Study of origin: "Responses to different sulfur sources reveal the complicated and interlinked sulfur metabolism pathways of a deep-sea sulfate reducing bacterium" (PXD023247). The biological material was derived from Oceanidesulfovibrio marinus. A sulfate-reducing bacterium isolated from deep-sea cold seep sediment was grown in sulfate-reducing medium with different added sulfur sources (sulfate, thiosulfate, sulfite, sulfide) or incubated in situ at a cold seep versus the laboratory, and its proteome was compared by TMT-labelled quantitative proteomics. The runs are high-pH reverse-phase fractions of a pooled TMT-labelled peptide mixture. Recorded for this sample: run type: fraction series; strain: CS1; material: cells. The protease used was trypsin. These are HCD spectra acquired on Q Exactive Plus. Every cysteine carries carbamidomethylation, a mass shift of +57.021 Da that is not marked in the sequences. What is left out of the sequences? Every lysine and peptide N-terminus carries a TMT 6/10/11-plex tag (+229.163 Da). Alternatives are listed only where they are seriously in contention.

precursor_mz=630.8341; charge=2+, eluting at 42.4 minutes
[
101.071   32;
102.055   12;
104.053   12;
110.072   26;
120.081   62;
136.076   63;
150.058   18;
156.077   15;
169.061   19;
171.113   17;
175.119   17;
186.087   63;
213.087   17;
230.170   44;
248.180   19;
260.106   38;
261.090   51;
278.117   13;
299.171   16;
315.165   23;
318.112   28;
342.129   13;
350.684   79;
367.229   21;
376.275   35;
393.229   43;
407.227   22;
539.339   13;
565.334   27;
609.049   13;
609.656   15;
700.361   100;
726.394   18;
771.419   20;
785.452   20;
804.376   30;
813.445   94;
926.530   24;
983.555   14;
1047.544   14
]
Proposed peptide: HFDAILGQM - 99%
Molecular formula: C54[13C]4H90N13[15N]O15S
Theoretical neutral mass: 1259.6535 Da
Precursor error: +0.1 ppm
Intensity explained: 65%
Cleavages seen: 6 of 8
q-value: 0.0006
Neutral mass: 1259.654 Da
Specificity: one end was not made by the enzyme
Order taken from the database: F2-A4
Assignments: immonium Q 101.071, immonium M 104.053, immonium H 110.072, immonium F 120.081, y1 150.058, LG internal 171.113, GQ internal 186.087, whole tag 230.170, y2-18 260.106, y2-17 261.090, y2 278.117, LGQ internal 299.171, y3-17 318.112, b4^2 350.684, b1 367.229, b5^2 407.227, b4 700.361, a5 785.452, b5 813.445, b6 926.530, b7 983.555